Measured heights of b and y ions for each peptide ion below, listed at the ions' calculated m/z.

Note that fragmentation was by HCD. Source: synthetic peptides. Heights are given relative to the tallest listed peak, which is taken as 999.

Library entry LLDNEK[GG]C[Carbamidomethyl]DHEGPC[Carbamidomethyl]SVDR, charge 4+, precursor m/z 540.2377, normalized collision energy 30
```text
- 175.119 : 290 = y1
- 195.111 : 30 = y3(2+)
- 227.175 : 270 = b2
- 238.627 : 40 = y4(2+)
- 290.146 : 300 = y2
- 342.202 : 60 = b3
- 367.169 : 160 = y6(2+)
- 389.214 : 360 = y3
- 395.679 : 50 = y7(2+)
- 456.245 : 20 = b4
- 475.874 : 20 = b11(3+)
- 476.246 : 999 = y4
- 525.221 : 30 = y12(3+)
- 528.730 : 130 = y9(2+)
- 568.235 : 100 = y13(3+)
- 585.288 : 50 = b5
- 586.243 : 110 = y10(2+)
- 606.249 : 160 = y14(3+)
- 636.277 : 240 = y5
- 644.592 : 529 = y15(3+)
- 666.259 : 559 = y11(2+)
- 682.286 : 450 = y16(3+)
- 684.796 : 50 = b10(2+)
- 713.307 : 190 = b11(2+)
- 733.330 : 150 = y6
- 761.833 : 40 = b12(2+)
- 787.328 : 320 = y12(2+)
- 790.351 : 290 = y7
- 841.849 : 30 = b13(2+)
- 851.849 : 210 = y13(2+)
- 885.365 : 20 = b14(2+)
- 908.870 : 120 = y14(2+)
- 919.394 : 100 = y8
- 966.384 : 110 = y15(2+)
- 1056.453 : 20 = y9
- 1331.510 : 10 = y11
```

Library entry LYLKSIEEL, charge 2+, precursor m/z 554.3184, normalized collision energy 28
```text
- 132.102 : 360 = y1
- 261.145 : 80 = y2
- 277.155 : 470 = b2
- 390.187 : 30 = y3
- 390.239 : 70 = b3
- 424.250 : 20 = b7(2+)
- 488.771 : 20 = b8(2+)
- 518.334 : 20 = b4
- 590.303 : 20 = y5
- 605.366 : 70 = b5
- 718.398 : 260 = y6
- 831.482 : 999 = y7
- 847.492 : 350 = b7
- 976.535 : 290 = b8
- 994.546 : 310 = y8
```

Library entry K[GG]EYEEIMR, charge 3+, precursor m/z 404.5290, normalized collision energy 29
```text
- 175.119 : 939 = y1
- 210.125 : 50 = y3(2+)
- 306.159 : 999 = y2
- 372.188 : 380 = b2
- 419.243 : 839 = y3
- 535.251 : 440 = b3
- 548.286 : 959 = y4
- 664.294 : 150 = b4
- 677.329 : 519 = y5
- 793.336 : 70 = b5
- 840.392 : 120 = y6
```

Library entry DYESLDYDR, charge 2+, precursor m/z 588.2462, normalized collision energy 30
```text
- 175.119 : 150 = y1
- 279.098 : 400 = b2
- 290.146 : 60 = y2
- 341.164 : 20 = y5(2+)
- 408.140 : 110 = b3
- 453.209 : 300 = y3
- 495.172 : 30 = b4
- 568.236 : 430 = y4
- 681.320 : 280 = y5
- 768.352 : 999 = y6
- 897.395 : 829 = y7
```

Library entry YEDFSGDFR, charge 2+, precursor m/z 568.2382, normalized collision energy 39
```text
- 175.119 : 150 = y1
- 293.113 : 120 = b2
- 322.187 : 999 = y2
- 408.140 : 80 = b3
- 437.214 : 20 = y3
- 494.236 : 50 = y4
- 581.268 : 150 = y5
- 728.336 : 230 = y6
- 843.363 : 260 = y7
- 972.406 : 80 = y8
```

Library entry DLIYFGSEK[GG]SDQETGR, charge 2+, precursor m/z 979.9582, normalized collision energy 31
```text
- 175.119 : 40 = y1
- 229.118 : 779 = b2
- 232.140 : 90 = y2
- 333.188 : 160 = y3
- 342.202 : 999 = b3
- 462.231 : 90 = y4
- 505.266 : 240 = b4
- 517.747 : 30 = y8(2+)
- 582.268 : 20 = y9(2+)
- 590.289 : 300 = y5
- 625.784 : 60 = y10(2+)
- 652.334 : 50 = b5
- 654.295 : 170 = y11(2+)
- 705.316 : 130 = y6
- 709.356 : 30 = b6
- 727.829 : 460 = y12(2+)
- 792.348 : 460 = y7
- 796.388 : 20 = b7
- 809.361 : 599 = y13(2+)
- 865.903 : 140 = y14(2+)
- 922.445 : 20 = y15(2+)
- 925.430 : 10 = b8
- 1034.486 : 310 = y8
- 1163.529 : 200 = y9
- 1167.568 : 30 = b9
- 1250.561 : 270 = y10
- 1307.582 : 979 = y11
- 1454.651 : 599 = y12
- 1617.714 : 360 = y13
- 1730.798 : 20 = y14
```